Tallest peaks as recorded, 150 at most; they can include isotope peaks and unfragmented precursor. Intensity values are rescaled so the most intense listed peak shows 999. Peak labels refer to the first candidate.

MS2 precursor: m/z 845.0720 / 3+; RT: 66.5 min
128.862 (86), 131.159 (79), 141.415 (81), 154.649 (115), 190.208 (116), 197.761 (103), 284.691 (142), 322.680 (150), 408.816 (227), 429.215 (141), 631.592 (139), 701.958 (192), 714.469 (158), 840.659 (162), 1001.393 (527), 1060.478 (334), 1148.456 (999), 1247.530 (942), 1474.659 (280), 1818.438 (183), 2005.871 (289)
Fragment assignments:
- 1001.393: y9
- 1148.456: y10
- 1247.530: y11
- 1474.659: y13
- 2005.871: y18
Suggested sequence: LTSLLNSAQMNIVFGGHSDEDER 0.60 or none of these 0.40

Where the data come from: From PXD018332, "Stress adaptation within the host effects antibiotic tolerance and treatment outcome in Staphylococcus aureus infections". The sample under study is from Staphylococcus aureus. Insoluble protein fraction digested with trypsin by microwave-assisted digestion (60°C, 30 min), dried, dissolved in 0.1% formic acid; nanoAcquity UPLC coupled to Q Exactive, HCD fragmentation. Conditions of this sample: extract: insoluble protein fraction, trypsin digest. The protein sample was treated with trypsin for digestion. The experiment used Q Exactive as its mass spectrometer.